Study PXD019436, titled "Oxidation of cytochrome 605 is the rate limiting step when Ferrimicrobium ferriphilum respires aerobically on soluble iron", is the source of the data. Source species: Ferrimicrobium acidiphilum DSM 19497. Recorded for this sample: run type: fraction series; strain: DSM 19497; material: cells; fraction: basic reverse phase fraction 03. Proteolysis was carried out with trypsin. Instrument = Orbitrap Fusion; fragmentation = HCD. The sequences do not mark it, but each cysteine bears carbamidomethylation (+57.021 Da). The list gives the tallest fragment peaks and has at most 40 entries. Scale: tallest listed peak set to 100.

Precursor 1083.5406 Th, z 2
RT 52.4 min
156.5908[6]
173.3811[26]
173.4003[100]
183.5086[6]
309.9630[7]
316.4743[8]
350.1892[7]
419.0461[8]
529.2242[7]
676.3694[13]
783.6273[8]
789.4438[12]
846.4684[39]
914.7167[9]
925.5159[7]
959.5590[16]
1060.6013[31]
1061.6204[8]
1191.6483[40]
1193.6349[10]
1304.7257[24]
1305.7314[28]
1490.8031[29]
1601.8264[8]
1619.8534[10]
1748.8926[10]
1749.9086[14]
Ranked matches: {"SSGSVEEWLMTLGITTGEIR": "99%"}
Modified residues: none | Precursor mass error: -0.4 ppm | Backbone bonds with an ion: 10 of 19 | Source protein: Tyrosine-protein phosphatase (iphP1, A0A0D8FT30) | Location: 225-244 | Neutral mass: 2165.067 Da | Residues whose order the peaks leave open: S1-V5, T15-R20
Explained peaks:
156.5908[6] "unknown"
173.3811[26] "unknown"
173.4003[100] "unknown"
183.5086[6] "unknown"
309.9630[7] "unknown"
316.4743[8] "unknown"
350.1892[7] "unknown"
419.0461[8] "unknown"
529.2242[7] "b6-H2O"
676.3694[13] "y6"
783.6273[8] "unknown"
789.4438[12] "y7"
846.4684[39] "y8"
914.7167[9] "unknown"
925.5159[7] "unknown"
959.5590[16] "y9"
1060.6013[31] "y10"
1061.6204[8] "unknown"
1191.6483[40] "y11"
1193.6349[10] "unknown"
1304.7257[24] "y12"
1305.7314[28] "y12 13C"
1490.8031[29] "y13"
1601.8264[8] "y14-H2O"
1619.8534[10] "y14"
1748.8926[10] "y15"
1749.9086[14] "y15 13C"